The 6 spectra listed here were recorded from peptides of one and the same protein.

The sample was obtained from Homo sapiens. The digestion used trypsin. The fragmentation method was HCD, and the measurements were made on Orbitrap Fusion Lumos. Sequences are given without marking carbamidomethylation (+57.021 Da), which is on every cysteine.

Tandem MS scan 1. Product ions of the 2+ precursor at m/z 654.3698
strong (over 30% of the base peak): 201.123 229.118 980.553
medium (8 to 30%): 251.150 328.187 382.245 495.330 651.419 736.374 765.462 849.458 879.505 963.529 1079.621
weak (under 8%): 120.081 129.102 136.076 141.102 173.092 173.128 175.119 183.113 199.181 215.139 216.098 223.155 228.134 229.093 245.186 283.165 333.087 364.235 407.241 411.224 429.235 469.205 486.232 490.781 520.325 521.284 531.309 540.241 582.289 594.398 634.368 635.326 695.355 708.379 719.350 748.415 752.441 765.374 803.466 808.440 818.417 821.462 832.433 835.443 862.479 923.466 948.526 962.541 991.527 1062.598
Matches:
1) DIVTNNGVIHLI [99%]
Assigned peaks:
* 201.123 = a2
* 229.118 = b2
* 980.553 = y9
* 382.245 = y3
* 879.505 = y8
* 1079.621 = y10
* 251.150 = internal IH
* 495.330 = y4
* 328.187 = b3
* 765.462 = y7
* 651.419 = y6
* 963.529 = y9-NH3
* 364.235 = y3-H2O
* 862.479 = y8-NH3
* 1062.598 = y10-NH3
* 429.235 = b4
* 962.541 = y9-H2O
* 245.186 = y2
* 216.098 = internal TN
* 407.241 = internal GVIH
* 223.155 = internal IH-CO
* 594.398 = y5
* 229.093 = internal NN
* 531.309 = y10-H2O++
* 411.224 = b4-H2O
* 490.781 = y9++

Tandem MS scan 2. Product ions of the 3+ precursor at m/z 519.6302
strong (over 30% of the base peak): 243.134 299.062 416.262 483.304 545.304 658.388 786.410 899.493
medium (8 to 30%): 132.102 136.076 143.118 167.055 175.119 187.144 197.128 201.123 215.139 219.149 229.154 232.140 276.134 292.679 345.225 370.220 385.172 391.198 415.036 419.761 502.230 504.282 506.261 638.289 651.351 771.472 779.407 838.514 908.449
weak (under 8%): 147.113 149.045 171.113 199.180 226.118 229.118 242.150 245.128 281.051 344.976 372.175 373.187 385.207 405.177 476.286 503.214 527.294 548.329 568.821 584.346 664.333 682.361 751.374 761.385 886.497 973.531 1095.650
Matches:
1) RAAAITSDILEALGR [99%]
Assigned peaks:
* 786.410 = b8
* 545.304 = y5
* 658.388 = y6
* 899.493 = b9
* 243.134 = internal LE
* 416.262 = y4
* 483.304 = b5
* 187.144 = internal IT-CO
* 215.139 = internal IT
* 197.128 = internal IT-H2O
* 232.140 = y2
* 345.225 = y3
* 201.123 = internal DI-CO
* 175.119 = y1
* 143.118 = internal LG-CO
* 771.472 = y7
* 292.679 = b6++
* 370.220 = b4
* 584.346 = b6
* 886.497 = y8
* 973.531 = y9
* 527.294 = y5-H2O
* 171.113 = internal LG
* 242.150 = internal ALG
* 229.118 = internal DI

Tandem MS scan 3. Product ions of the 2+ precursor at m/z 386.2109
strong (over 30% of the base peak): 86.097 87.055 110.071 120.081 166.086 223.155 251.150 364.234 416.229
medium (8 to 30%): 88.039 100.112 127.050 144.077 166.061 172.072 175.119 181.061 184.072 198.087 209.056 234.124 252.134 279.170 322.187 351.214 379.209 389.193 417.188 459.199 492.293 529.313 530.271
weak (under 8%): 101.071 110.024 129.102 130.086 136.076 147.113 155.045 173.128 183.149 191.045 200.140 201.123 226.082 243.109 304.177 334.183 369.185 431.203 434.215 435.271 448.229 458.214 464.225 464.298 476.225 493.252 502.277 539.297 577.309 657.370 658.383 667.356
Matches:
1) NGAIHIF [99%]
Assigned peaks:
* 251.150 = internal IH
* 120.081 = imm. F
* 86.097 = imm. L/I
* 110.071 = imm. H
* 416.229 = y3
* 166.086 = y1
* 223.155 = internal IH-CO
* 87.055 = a1
* 364.234 = internal IHI
* 379.209 = internal GAIH
* 529.313 = y4
* 322.187 = internal AIH
* 172.072 = b2
* 279.170 = y2
* 144.077 = a2
* 243.109 = b3
* 226.082 = b3-NH3
* 657.370 = y6
* 435.271 = internal AIHI
* 476.225 = b5-NH3
* 493.252 = b5
* 155.045 = b2-NH3

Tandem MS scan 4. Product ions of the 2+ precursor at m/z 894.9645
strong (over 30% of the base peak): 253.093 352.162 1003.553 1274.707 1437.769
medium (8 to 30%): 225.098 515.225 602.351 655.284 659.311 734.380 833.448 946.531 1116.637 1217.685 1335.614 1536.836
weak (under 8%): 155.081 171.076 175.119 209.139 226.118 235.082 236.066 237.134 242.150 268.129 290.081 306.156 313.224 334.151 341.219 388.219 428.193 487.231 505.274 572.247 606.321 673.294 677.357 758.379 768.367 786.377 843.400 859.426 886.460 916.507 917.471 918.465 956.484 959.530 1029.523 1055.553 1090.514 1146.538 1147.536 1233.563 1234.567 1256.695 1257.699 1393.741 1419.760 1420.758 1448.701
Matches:
1) DHVYGTLGIVGATTTQR [99%]
Assigned peaks:
* 253.093 = b2
* 352.162 = b3
* 1437.769 = y14
* 1274.707 = y13
* 1003.553 = y10
* 1536.836 = y15
* 833.448 = y8
* 1116.637 = y11
* 734.380 = y7
* 1217.685 = y12
* 655.284 = b6-H2O
* 946.531 = y9
* 225.098 = a2
* 515.225 = b4
* 175.119 = y1
* 334.151 = b3-H2O
* 843.400 = b8
* 673.294 = b6
* 572.247 = b5
* 768.367 = b7-H2O
* 1420.758 = y14-H2O isotope
* 956.484 = b9
* 886.460 = parent-NH3++
* 1419.760 = y14-H2O
* 235.082 = b2-H2O
* 606.321 = y5
* 786.377 = b7
* 1257.699 = y13-H2O isotope
* 237.134 = internal HV
* 341.219 = internal IVGA
* 1256.695 = y13-H2O
* 677.357 = y6
* 487.231 = a4
* 505.274 = y4
* 758.379 = a7
* 209.139 = internal HV-CO
* 1055.553 = b10

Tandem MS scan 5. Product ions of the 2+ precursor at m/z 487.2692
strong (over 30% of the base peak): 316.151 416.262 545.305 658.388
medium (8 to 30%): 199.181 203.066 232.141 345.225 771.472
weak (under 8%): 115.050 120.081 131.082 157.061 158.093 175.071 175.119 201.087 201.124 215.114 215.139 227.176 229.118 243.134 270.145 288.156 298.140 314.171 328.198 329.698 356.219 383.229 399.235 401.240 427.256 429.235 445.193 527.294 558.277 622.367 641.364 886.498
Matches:
1) SDILEALGR [99%]
Assigned peaks:
* 658.388 = y6
* 545.305 = y5
* 416.262 = y4
* 316.151 = b3
* 771.472 = y7
* 203.066 = b2
* 199.181 = internal IL-CO
* 345.225 = y3
* 232.141 = y2
* 175.071 = a2
* 527.294 = y5-H2O
* 227.176 = internal IL
* 243.134 = internal LE
* 175.119 = y1
* 288.156 = a3
* 314.171 = internal LEA
* 201.124 = internal DI-CO
* 328.198 = y3-NH3
* 215.114 = y2-NH3
* 429.235 = b4
* 215.139 = internal LE-CO
* 886.498 = y8
* 229.118 = internal DI
* 298.140 = b3-H2O
* 158.093 = y1-NH3
* 399.235 = y4-NH3
* 356.219 = internal ILE
* 641.364 = y6-NH3
* 329.698 = y6++
* 558.277 = b5
* 401.240 = a4
* 427.256 = internal ILEA
* 201.087 = internal EA

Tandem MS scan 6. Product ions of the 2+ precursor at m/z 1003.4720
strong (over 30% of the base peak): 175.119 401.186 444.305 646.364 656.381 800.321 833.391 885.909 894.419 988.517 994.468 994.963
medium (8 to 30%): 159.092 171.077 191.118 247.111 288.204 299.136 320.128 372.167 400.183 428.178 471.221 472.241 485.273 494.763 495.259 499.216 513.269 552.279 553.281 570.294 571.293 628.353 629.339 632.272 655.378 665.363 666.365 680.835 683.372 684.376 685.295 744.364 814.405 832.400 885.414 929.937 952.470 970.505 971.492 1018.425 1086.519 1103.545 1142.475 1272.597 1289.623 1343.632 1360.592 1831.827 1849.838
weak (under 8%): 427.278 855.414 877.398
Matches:
1) FAPSNEAWDNLDSDIRR [99%]
Assigned peaks:
* 894.419 = y15++
* 646.364 = y5
* 988.517 = y8
* 994.963 = parent-NH3++
* 444.305 = y3
* 175.119 = y1
* 885.909 = y15-NH3++
* 994.468 = parent-H2O++
* 680.835 = y11++
* 428.178 = internal PSNE
* 499.216 = internal PSNEA
* 1272.597 = y10-NH3
* 971.492 = y8-NH3
* 1086.519 = y9-NH3
* 929.937 = y16++
* 1343.632 = y11-NH3
* 970.505 = y8-H2O
* 885.414 = y15-H2O++
* 494.763 = y8++
* 628.353 = y5-H2O
* 299.136 = internal PSN
* 1831.827 = b16
* 1018.425 = b9
* 1103.545 = y9
* 629.339 = y5-NH3
* 744.364 = y6-NH3
* 1360.592 = b12
* 552.279 = y9++
* 685.295 = internal PSNEAW
* 159.092 = imm. W
* 191.118 = a2
* 1289.623 = y10
* 427.278 = y3-NH3

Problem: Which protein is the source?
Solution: Periostin (POSTN, Q15063).

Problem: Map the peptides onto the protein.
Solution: DHVYGTLGIVGATTTQR (99-115), FAPSNEAWDNLDSDIRR (135-151), RAAAITSDILEALGR (251-265), SDILEALGR (257-265), DIVTNNGVIHLI (350-361), NGAIHIF (482-488).

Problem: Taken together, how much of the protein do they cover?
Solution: Coverage by residue: 68 of 836 (8%).